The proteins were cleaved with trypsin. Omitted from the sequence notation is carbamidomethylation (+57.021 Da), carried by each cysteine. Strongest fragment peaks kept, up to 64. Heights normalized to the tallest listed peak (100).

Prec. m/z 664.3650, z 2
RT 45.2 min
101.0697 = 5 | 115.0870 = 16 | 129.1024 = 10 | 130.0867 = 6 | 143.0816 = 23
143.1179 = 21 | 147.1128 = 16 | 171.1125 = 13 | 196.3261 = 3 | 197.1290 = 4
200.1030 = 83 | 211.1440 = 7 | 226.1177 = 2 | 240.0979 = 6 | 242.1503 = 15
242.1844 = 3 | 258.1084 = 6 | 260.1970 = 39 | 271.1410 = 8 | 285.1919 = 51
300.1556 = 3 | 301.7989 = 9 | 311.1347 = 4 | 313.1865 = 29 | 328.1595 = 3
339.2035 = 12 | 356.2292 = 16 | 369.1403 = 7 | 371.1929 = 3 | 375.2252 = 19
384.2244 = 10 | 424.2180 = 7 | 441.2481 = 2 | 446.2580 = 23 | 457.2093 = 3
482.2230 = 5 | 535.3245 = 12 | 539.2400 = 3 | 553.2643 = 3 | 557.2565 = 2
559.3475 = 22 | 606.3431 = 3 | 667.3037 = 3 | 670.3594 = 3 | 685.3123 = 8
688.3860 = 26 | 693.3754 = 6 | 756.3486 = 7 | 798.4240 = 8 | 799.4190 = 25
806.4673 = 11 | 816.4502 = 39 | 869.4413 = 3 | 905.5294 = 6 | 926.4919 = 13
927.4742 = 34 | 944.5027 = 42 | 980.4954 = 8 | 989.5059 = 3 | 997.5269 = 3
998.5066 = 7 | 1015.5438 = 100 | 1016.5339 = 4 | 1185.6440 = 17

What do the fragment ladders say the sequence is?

Converting the precursor at m/z 664.3650 (2+) to neutral mass gives 1326.715 Da.

Start at 19.018 (water plus a proton) and follow the y series from the C-terminus:
y1 147.1128: +128.0950 = K
y2 260.1970: +113.0842 = L/I
y3 375.2252: +115.0282 = D
y4 446.2580: +71.0328 = A
y5 559.3475: +113.0895 = L/I
y6 688.3860: +129.0385 = E
y7 816.4502: +128.0642 = Q
y8 944.5027: +128.0525 = Q
y9 1015.5438: +71.0411 = A
y11 1185.6440: +170.1002 = perhaps A + V, or G + L/I (order unknown)
The whole peptide (MH+) lies 142.08 above the last y ion, matching perhaps A + A

b series (read from the N-terminus; start 1.007, a proton):
b2 143.0816: +142.0743 = perhaps A + A
b3 200.1030: +57.0214 = G
b4 313.1865: +113.0835 = L/I
b5 384.2244: +71.0379 = A

What the steps support is <142.0743>GLAQQELADLK; they leave the rest open. Any L could be I.

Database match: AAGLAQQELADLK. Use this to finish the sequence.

AA weighs 142.074, for the gap of 142.0743.
Calculated mass 1326.714 Da; observed 1326.715 Da.

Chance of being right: 99%
Ions assigned:
147.1128: y1
260.1970: y2
375.2252: y3
446.2580: y4
559.3475: y5
688.3860: y6
816.4502: y7
944.5027: y8
1015.5438: y9
1185.6440: y11
143.0816: b2
200.1030: b3
313.1865: b4
384.2244: b5
129.1024: y1-H2O
130.0867: y1-NH3
242.1844: y2-H2O
799.4190: y7-NH3
926.4919: y8-H2O
927.4742: y8-NH3
997.5269: y9-H2O
998.5066: y9-NH3
115.0870: a2
285.1919: a4
356.2292: a5
143.1179: int GL-CO
171.1125: int GL
240.0979: int QE-H2O
242.1503: int AGL
258.1084: int QE
300.1556: int LAD
328.1595: int AQQ
371.1929: int QEL
441.2481: int LAQQ
101.0697: Q immonium
Probably co-isolated: SSTFVLSSSATLK, 2+, precursor 664.36. Ions: y6 606.3431, y7 693.3754, y8 806.4673, y9 905.5294